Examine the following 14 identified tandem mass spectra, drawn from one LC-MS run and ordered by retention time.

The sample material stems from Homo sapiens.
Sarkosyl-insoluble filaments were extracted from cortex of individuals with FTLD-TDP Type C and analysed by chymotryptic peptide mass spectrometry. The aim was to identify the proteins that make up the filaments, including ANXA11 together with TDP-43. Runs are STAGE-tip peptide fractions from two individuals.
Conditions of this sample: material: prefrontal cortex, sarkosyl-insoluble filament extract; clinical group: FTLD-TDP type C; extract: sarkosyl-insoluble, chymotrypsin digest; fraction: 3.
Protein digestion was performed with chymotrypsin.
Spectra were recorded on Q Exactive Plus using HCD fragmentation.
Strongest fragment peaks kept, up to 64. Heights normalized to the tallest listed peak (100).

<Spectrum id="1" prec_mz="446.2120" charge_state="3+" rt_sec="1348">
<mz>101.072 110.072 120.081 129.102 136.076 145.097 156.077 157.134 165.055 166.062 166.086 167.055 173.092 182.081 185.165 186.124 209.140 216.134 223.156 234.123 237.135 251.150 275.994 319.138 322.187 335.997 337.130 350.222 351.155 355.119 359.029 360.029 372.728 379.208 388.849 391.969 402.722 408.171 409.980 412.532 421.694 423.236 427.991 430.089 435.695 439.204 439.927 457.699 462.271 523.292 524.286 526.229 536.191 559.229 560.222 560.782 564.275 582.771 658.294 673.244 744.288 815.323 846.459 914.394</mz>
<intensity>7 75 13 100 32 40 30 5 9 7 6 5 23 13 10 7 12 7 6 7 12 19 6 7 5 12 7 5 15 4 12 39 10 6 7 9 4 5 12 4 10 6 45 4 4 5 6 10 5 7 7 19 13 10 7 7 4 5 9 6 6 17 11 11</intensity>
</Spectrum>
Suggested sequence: TALHVAAHC(+57.02)GHY
Confidence: very high, 99%
Annotated peaks: 182.081 = y1, 319.138 = y2, 536.191 = y4, 673.244 = y5, 337.130 = y5^2, 744.288 = y6, 815.323 = y7, 408.171 = y7^2, 914.394 = y8, 457.699 = y8^2, 526.229 = y9^2, 351.155 = y9^3, 582.771 = y10^2, 388.849 = y10^3, 412.532 = y11^3, 173.092 = b2, 423.236 = b4, 145.097 = a2, 322.187 = internal ALH, 355.119 = internal HC(+57.02)G, 379.208 = internal HVAA, 110.072 = H immonium, 136.076 = Y immonium

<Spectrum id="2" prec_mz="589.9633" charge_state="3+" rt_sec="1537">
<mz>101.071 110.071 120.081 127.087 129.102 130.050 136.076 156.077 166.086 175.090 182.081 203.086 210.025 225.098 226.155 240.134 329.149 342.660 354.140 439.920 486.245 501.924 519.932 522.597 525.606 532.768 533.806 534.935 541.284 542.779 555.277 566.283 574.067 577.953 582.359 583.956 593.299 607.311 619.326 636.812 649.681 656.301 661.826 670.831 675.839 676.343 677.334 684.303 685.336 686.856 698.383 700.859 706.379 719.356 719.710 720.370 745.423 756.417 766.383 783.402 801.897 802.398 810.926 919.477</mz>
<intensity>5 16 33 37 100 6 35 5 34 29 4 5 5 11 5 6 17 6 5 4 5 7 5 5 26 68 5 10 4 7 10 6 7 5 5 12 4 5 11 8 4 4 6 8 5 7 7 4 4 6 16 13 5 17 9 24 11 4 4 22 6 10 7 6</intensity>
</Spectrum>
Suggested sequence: AMKSHESSPKKEVYF
Confidence: very high, 99%
Annotated peaks: 166.086 = y1, 329.149 = y2, 542.779 = y9^2, 607.311 = y10^2, 675.839 = y11^2, 719.356 = y12^2, 783.402 = y13^2, 566.283 = y14^3, 203.086 = b2, 555.277 = b5, 684.303 = b6, 342.660 = b6^2, 670.831 = b12^2, 720.370 = b13^2, 801.897 = b14^2, 661.826 = b12-H2O^2, 175.090 = a2, 583.956 = precursor-H2O^3, 354.140 = internal SHE, 582.359 = internal PKKEV, 745.423 = internal PKKEVY, 110.071 = H immonium, 120.081 = F immonium, 136.076 = Y immonium, 676.343 = y11^2+i, 802.398 = b14^2+i

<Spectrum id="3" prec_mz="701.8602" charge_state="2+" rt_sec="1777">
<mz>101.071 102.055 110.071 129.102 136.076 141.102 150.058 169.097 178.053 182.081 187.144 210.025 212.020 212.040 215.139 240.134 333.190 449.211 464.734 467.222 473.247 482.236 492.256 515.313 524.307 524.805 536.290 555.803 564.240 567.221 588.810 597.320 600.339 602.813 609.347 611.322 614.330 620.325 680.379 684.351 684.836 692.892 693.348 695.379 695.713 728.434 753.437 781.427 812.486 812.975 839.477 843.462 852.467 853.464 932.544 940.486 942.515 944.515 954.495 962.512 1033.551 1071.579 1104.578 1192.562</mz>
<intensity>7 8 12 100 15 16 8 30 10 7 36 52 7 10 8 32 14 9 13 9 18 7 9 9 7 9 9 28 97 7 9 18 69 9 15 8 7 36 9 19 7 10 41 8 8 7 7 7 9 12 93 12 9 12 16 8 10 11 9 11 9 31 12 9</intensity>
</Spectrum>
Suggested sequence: YERDPKRIYY
Confidence: very high, 99%
Annotated peaks: 182.081 = y1, 614.330 = y4, 839.477 = y6, 954.495 = y7, 555.803 = y8^2, 620.325 = y9^2, 449.211 = b3, 564.240 = b4, 473.247 = b7^2, 611.322 = b9^2, 464.734 = b7-NH3^2, 602.813 = b9-NH3^2, 693.348 = precursor-NH3^2, 102.055 = E immonium, 136.076 = Y immonium

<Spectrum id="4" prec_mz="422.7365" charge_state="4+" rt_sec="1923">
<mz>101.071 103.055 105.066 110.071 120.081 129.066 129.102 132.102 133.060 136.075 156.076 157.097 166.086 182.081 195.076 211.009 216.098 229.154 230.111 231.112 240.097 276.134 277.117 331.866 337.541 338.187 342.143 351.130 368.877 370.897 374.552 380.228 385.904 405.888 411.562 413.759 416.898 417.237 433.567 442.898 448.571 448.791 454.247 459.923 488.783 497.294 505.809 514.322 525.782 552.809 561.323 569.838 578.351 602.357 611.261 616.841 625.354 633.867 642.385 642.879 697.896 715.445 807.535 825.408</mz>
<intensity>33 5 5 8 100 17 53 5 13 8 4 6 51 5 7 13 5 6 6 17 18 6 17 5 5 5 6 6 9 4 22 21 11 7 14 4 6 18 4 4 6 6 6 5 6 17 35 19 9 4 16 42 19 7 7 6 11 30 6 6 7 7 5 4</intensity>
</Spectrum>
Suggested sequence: KGIKLREANQQQQF
Confidence: high, 90%
Annotated peaks: 166.086 = y1, 448.791 = b8^2, 505.809 = b9^2, 337.541 = b9^3, 569.838 = b10^2, 380.228 = b10^3, 633.867 = b11^2, 697.896 = b12^2, 276.134 = y2-H2O, 277.117 = y2-NH3, 497.294 = b9-NH3^2, 561.323 = b10-NH3^2, 625.354 = b11-NH3^2, 101.071 = Q immonium, 120.081 = F immonium

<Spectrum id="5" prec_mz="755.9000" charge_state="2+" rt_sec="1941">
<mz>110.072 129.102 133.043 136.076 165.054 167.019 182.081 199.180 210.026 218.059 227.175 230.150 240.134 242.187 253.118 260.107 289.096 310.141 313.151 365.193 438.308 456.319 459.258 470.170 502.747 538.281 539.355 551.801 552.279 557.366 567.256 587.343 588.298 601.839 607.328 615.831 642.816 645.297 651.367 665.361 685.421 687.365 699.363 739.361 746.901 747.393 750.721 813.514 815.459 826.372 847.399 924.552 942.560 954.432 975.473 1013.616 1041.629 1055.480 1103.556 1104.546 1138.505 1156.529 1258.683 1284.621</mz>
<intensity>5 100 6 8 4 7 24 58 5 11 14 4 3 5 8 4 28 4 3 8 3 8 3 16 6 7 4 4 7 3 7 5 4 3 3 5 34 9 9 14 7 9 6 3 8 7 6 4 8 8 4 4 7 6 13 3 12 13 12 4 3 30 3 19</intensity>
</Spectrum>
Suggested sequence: LIKTTQKEVC(+57.02)GAY
Confidence: very high, 99%
Annotated peaks: 182.081 = y1, 253.118 = y2, 310.141 = y3, 470.170 = y4, 826.372 = y7, 954.432 = y8, 1055.480 = y9, 1156.529 = y10, 1284.621 = y11, 642.816 = y11^2, 699.363 = y12^2, 227.175 = b2, 456.319 = b4, 557.366 = b5, 685.421 = b6, 813.514 = b7, 942.560 = b8, 1041.629 = b9, 1258.683 = b11, 665.361 = b12^2, 438.308 = b4-H2O, 539.355 = b5-H2O, 924.552 = b8-H2O, 199.180 = a2, 746.901 = precursor-H2O^2, 747.393 = precursor-NH3^2, 218.059 = internal C(+57.02)G, 230.150 = internal KT, 242.187 = internal IK, 260.107 = internal VC(+57.02), 289.096 = internal C(+57.02)GA, 459.258 = internal KTTQ, 133.043 = C(cam) immonium, 136.076 = Y immonium

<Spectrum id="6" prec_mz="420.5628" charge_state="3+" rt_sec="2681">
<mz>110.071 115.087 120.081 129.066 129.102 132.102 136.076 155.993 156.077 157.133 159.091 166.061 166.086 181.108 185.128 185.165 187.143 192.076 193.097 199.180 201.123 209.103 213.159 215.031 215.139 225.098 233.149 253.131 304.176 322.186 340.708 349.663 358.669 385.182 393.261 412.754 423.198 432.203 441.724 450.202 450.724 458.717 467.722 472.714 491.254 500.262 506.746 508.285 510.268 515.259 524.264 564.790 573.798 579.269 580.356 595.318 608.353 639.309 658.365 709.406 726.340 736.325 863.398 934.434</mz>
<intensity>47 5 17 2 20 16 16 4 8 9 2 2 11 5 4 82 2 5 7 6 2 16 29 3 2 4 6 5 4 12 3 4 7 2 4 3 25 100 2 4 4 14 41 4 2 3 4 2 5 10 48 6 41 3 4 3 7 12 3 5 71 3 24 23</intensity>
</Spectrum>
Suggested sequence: IVLAHSERTSF
Confidence: very high, 99%
Annotated peaks: 166.086 = y1, 510.268 = y4, 639.309 = y5, 726.340 = y6, 863.398 = y7, 432.203 = y7^2, 934.434 = y8, 467.722 = y8^2, 524.264 = y9^2, 573.798 = y10^2, 213.159 = b2, 423.198 = y7-H2O^2, 458.717 = y8-H2O^2, 515.259 = y9-H2O^2, 564.790 = y10-H2O^2, 185.165 = a2, 157.133 = internal LA-CO, 181.108 = internal AH-CO, 185.128 = internal LA, 209.103 = internal AH, 225.098 = internal HS, 322.186 = internal LAH, 110.071 = H immonium, 120.081 = F immonium

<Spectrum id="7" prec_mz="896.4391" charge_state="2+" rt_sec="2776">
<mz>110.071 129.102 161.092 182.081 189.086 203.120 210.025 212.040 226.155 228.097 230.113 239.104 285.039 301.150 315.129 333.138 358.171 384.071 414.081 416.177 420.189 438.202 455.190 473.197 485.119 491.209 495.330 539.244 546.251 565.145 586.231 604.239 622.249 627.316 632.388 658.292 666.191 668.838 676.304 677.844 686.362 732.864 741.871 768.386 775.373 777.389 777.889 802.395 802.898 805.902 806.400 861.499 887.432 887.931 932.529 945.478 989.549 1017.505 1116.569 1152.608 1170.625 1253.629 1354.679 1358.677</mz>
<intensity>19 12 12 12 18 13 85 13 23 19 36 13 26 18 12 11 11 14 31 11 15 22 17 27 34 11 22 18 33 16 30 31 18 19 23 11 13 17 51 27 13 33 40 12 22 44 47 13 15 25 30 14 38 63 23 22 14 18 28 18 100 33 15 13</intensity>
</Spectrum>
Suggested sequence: TSGSTGMPKGIVHTQAGY
Confidence: very high, 99%
Annotated peaks: 182.081 = y1, 239.104 = y2, 438.202 = y4, 539.244 = y5, 676.304 = y6, 775.373 = y7, 945.478 = y9, 1170.625 = y11, 1358.677 = y13, 802.395 = y16^2, 189.086 = b2, 333.138 = b4, 491.209 = b6, 622.249 = b7, 1017.505 = b11, 1116.569 = b12, 1253.629 = b13, 627.316 = b13^2, 1354.679 = b14, 677.844 = b14^2, 741.871 = b15^2, 777.389 = b16^2, 805.902 = b17^2, 420.189 = y4-H2O, 658.292 = y6-H2O, 1152.608 = y11-H2O, 228.097 = b3-H2O, 315.129 = b4-H2O, 416.177 = b5-H2O, 473.197 = b6-H2O, 604.239 = b7-H2O, 668.838 = b14-H2O^2, 732.864 = b15-H2O^2, 768.386 = b16-H2O^2, 161.092 = a2, 887.432 = precursor-H2O^2, 887.931 = precursor-NH3^2, 226.155 = internal PK, 230.113 = internal TQ, 301.150 = internal TQA, 358.171 = internal TQAG, 495.330 = internal PKGIV, 632.388 = internal PKGIVH, 110.071 = H immonium, 777.889 = b16^2+i, 802.898 = y16^2+i, 806.400 = b17^2+i

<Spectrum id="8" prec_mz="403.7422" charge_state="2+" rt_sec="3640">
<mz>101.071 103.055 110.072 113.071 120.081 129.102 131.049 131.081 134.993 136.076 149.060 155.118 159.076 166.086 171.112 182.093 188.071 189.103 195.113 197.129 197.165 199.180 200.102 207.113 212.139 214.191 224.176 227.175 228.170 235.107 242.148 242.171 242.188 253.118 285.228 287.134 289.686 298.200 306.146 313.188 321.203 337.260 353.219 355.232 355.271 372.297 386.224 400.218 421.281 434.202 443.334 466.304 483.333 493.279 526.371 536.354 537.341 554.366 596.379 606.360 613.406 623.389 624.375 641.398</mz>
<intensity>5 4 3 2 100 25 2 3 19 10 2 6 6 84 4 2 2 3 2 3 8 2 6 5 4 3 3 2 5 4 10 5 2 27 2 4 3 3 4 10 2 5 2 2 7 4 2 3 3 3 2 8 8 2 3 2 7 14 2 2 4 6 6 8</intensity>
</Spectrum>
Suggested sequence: KLLQASF
Confidence: very high, 99%
Annotated peaks: 166.086 = y1, 253.118 = y2, 242.188 = b2, 355.271 = b3, 483.333 = b4, 242.171 = b4^2, 554.366 = b5, 641.398 = b6, 321.203 = b6^2, 235.107 = y2-H2O, 306.146 = y3-H2O, 434.202 = y4-H2O, 224.176 = b2-H2O, 337.260 = b3-H2O, 466.304 = b4-NH3, 536.354 = b5-H2O, 537.341 = b5-NH3, 623.389 = b6-H2O, 624.375 = b6-NH3, 214.191 = a2, 526.371 = a5, 613.406 = a6, 131.081 = internal AS-CO, 159.076 = internal AS, 199.180 = internal LL-CO, 200.102 = internal QA, 227.175 = internal LL, 287.134 = internal QAS, 313.188 = internal LQA, 355.232 = internal LLQ, 400.218 = internal LQAS, 101.071 = Q immonium, 120.081 = F immonium

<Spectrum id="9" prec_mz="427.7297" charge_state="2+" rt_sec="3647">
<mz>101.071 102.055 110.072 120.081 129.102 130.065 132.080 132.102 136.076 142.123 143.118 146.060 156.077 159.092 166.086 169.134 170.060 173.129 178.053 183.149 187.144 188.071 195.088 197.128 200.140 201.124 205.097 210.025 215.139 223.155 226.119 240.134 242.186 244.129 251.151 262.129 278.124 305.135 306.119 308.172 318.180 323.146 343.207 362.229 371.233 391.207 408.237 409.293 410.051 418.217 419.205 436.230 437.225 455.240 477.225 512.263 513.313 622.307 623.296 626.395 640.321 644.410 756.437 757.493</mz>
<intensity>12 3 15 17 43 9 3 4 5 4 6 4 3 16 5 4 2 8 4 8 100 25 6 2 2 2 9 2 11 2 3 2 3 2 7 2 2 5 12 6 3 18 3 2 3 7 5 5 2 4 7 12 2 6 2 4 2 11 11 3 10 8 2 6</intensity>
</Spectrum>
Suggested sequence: TIQGHLW
Confidence: very high, 99%
Annotated peaks: 205.097 = y1, 318.180 = y2, 455.240 = y3, 512.263 = y4, 640.321 = y5, 215.139 = b2, 623.296 = y5-NH3, 197.128 = b2-H2O, 187.144 = a2, 308.172 = internal GHL, 323.146 = internal QGH, 436.230 = internal IQGH, 101.071 = Q immonium, 110.072 = H immonium, 159.092 = W immonium

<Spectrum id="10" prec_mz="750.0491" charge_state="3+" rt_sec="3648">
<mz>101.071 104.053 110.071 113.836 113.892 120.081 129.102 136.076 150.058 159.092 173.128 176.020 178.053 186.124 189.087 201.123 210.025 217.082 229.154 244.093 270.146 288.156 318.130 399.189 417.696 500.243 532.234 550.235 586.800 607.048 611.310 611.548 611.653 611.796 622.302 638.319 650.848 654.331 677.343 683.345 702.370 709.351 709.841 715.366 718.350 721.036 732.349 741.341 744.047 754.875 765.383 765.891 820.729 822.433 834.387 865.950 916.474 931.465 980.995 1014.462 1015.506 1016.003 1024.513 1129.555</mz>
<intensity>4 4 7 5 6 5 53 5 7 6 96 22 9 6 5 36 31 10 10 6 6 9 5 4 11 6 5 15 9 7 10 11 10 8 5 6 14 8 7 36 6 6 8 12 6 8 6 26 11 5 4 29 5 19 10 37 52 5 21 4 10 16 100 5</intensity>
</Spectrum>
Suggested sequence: SLSETSLTEKGRAGEGLGRNW
Confidence: very high, 99%
Annotated peaks: 702.370 = y6, 586.800 = y11^2, 650.848 = y12^2, 715.366 = y13^2, 765.891 = y14^2, 822.433 = y15^2, 865.950 = y16^2, 916.474 = y17^2, 980.995 = y18^2, 654.331 = y18^3, 1024.513 = y19^2, 683.345 = y19^3, 721.036 = y20^3, 201.123 = b2, 288.156 = b3, 1015.506 = y19-H2O^2, 1016.003 = y19-NH3^2, 270.146 = b3-H2O, 399.189 = b4-H2O, 765.383 = b15-NH3^2, 173.128 = a2, 744.047 = precursor-H2O^3, 186.124 = internal KG, 189.087 = internal TS, 217.082 = internal SE, 244.093 = internal GEG, 318.130 = internal SET, 159.092 = W immonium

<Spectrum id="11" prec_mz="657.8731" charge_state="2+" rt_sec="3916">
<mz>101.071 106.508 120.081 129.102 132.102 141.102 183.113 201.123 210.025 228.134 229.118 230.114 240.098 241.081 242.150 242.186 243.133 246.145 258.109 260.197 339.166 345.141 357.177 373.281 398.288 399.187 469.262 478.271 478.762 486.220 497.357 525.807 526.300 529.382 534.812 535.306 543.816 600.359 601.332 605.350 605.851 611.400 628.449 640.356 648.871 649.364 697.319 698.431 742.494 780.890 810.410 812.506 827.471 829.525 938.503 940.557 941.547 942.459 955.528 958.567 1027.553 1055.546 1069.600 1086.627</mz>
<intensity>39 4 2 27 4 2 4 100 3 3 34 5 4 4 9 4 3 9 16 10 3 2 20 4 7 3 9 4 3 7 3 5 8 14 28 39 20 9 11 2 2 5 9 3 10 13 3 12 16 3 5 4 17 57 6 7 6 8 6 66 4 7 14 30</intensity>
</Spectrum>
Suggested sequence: DLQESNVRLKL
Confidence: very high, 99%
Annotated peaks: 132.102 = y1, 260.197 = y2, 373.281 = y3, 529.382 = y4, 628.449 = y5, 742.494 = y6, 829.525 = y7, 958.567 = y8, 1086.627 = y9, 543.816 = y9^2, 600.359 = y10^2, 229.118 = b2, 357.177 = b3, 486.220 = b4, 942.459 = b8, 1055.546 = b9, 242.186 = y2-H2O, 812.506 = y7-NH3, 940.557 = y8-H2O, 941.547 = y8-NH3, 1069.600 = y9-NH3, 534.812 = y9-H2O^2, 535.306 = y9-NH3^2, 339.166 = b3-H2O, 201.123 = a2, 1027.553 = a9, 648.871 = precursor-H2O^2, 649.364 = precursor-NH3^2, 230.114 = internal QE-CO, 240.098 = internal QE-H2O, 242.150 = internal LQ, 258.109 = internal QE, 345.141 = internal QES, 398.288 = internal RLK, 497.357 = internal VRLK, 101.071 = Q immonium

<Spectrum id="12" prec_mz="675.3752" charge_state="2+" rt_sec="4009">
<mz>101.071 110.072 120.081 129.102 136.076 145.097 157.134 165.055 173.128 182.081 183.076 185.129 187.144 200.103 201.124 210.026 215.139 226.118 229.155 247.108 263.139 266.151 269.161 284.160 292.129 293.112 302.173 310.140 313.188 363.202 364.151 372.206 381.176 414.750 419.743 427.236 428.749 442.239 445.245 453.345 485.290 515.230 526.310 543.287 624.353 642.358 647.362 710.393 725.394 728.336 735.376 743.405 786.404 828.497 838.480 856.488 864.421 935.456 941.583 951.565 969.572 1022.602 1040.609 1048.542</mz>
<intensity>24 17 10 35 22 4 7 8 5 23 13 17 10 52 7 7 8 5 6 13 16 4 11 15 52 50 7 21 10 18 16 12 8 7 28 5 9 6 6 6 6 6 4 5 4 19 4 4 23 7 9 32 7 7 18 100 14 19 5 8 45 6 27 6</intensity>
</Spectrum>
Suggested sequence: KGAGQTVTIIAQY
Confidence: very high, 99%
Annotated peaks: 182.081 = y1, 310.140 = y2, 381.176 = y3, 442.239 = b5, 543.287 = b6, 642.358 = b7, 743.405 = b8, 372.206 = b8^2, 856.488 = b9, 428.749 = b9^2, 969.572 = b10, 485.290 = b10^2, 1040.609 = b11, 292.129 = y2-H2O, 293.112 = y2-NH3, 364.151 = y3-NH3, 725.394 = b8-H2O, 363.202 = b8-H2O^2, 838.480 = b9-H2O, 419.743 = b9-H2O^2, 951.565 = b10-H2O, 1022.602 = b11-H2O, 828.497 = a9, 941.583 = a10, 157.134 = internal IA-CO, 173.128 = internal TV-CO, 185.129 = internal IA, 187.144 = internal TI-CO, 200.103 = internal AQ, 201.124 = internal TV, 215.139 = internal TI, 284.160 = internal TVT-H2O, 302.173 = internal TVT, 313.188 = internal IAQ, 101.071 = Q immonium, 136.076 = Y immonium

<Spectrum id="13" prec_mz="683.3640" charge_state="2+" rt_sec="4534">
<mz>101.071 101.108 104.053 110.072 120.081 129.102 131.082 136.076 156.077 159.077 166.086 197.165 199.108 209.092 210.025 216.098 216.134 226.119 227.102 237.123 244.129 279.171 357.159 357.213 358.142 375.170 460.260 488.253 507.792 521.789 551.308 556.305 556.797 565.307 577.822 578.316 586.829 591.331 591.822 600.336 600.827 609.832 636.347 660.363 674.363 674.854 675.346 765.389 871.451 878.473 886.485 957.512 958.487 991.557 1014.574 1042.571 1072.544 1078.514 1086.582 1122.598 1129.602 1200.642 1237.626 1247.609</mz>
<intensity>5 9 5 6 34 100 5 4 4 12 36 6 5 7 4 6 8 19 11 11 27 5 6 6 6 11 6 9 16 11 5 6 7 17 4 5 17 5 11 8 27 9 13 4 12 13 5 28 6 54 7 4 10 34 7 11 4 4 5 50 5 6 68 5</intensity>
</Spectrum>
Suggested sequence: KDMLLERGVSAF
Confidence: very high, 99%
Annotated peaks: 166.086 = y1, 237.123 = y2, 636.347 = y6, 765.389 = y7, 878.473 = y8, 991.557 = y9, 1122.598 = y10, 1237.626 = y11, 244.129 = b2, 375.170 = b3, 488.253 = b4, 886.485 = b7, 1042.571 = b9, 521.789 = b9^2, 1129.602 = b10, 565.307 = b10^2, 1200.642 = b11, 600.827 = b11^2, 226.119 = b2-H2O, 227.102 = b2-NH3, 357.159 = b3-H2O, 358.142 = b3-NH3, 556.305 = b10-H2O^2, 556.797 = b10-NH3^2, 591.822 = b11-H2O^2, 101.108 = a1, 216.134 = a2, 460.260 = a4, 1014.574 = a9, 674.363 = precursor-H2O^2, 674.854 = precursor-NH3^2, 131.082 = internal SA-CO, 159.077 = internal SA, 104.053 = M immonium, 120.081 = F immonium

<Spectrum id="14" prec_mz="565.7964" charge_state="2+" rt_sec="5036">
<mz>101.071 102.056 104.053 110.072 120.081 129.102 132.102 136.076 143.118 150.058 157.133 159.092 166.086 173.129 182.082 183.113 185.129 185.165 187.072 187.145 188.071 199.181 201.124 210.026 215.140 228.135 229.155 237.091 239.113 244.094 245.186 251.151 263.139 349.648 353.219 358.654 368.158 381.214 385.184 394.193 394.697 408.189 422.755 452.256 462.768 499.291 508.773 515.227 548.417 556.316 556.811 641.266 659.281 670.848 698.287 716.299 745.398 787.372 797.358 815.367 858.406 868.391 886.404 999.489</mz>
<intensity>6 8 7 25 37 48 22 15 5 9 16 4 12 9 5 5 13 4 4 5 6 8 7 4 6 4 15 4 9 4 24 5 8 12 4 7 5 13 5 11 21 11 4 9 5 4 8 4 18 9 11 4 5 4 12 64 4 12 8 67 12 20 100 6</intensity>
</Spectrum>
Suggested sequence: HTEFGSGVAIL
Confidence: very high, 99%
Annotated peaks: 132.102 = y1, 245.186 = y2, 239.113 = b2, 368.158 = b3, 515.227 = b4, 659.281 = b6, 716.299 = b7, 358.654 = b7^2, 815.367 = b8, 408.189 = b8^2, 886.404 = b9, 999.489 = b10, 641.266 = b6-H2O, 698.287 = b7-H2O, 349.648 = b7-H2O^2, 797.358 = b8-H2O, 868.391 = b9-H2O, 787.372 = a8, 858.406 = a9, 157.133 = internal AI-CO, 185.129 = internal AI, 228.135 = internal GVA, 102.056 = E immonium, 110.072 = H immonium, 120.081 = F immonium